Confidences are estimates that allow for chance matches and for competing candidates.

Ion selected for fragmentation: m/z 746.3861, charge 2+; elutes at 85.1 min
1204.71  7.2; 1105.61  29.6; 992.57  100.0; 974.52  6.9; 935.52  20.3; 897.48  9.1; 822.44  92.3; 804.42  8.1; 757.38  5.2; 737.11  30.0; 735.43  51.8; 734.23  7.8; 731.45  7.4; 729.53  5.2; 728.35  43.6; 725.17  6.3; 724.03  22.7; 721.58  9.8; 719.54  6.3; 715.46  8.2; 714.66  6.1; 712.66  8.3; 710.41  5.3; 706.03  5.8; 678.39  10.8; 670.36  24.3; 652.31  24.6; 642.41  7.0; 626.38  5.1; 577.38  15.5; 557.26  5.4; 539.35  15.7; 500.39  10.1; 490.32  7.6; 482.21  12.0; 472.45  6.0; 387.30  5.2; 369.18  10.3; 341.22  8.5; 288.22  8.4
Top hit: ESGLLGLSGTSSDLR, high
Modified residues: none
Calculated monoisotopic mass: 1490.7577 Da
Precursor mass error: -0.0 ppm
Bond coverage: 9 of 14
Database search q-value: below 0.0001
Source protein: Acetate kinase (ackA, A6QHP5)
Location: 270-284
Taxon: Staphylococcus aureus
Measured neutral mass: 1490.758 Da
Residues whose order the peaks leave open: E1-L4, S12-D13, L14-R15
Interpreted peaks: 288.22 y(2), 369.18 b(4)-H2O, 387.30 b(4), 482.21 b(5)-H2O, 490.32 y(4), 500.39 b(5), 539.35 b(6)-H2O, 557.26 b(6), 577.38 y(5), 642.41 a(7), 652.31 b(7)-H2O, 670.36 b(7), 678.39 y(6), 735.43 y(7), 737.11 prec-H2O++, 757.38 b(8), 804.42 y(8)-H2O, 822.44 y(8), 897.48 b(10)-H2O, 935.52 y(9), 992.57 y(10), 1105.61 y(11), 1204.71 b(13)

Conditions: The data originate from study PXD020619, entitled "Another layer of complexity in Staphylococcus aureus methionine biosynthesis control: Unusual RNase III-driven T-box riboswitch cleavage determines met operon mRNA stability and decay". Sample origin: Staphylococcus aureus subsp. aureus str. Newman. Recorded for this sample: strain: Newman; material: cells; medium: chemically defined medium without methionine; treatment: methionine addition after methionine deprivation; dose: 10 mM methionine; time: 240 min after methionine addition; method: Orbitrap Elite, label-free. Cleavage enzyme: trypsin. Fragment ions were generated by CID. Fragment tolerance: 0.5 m/z.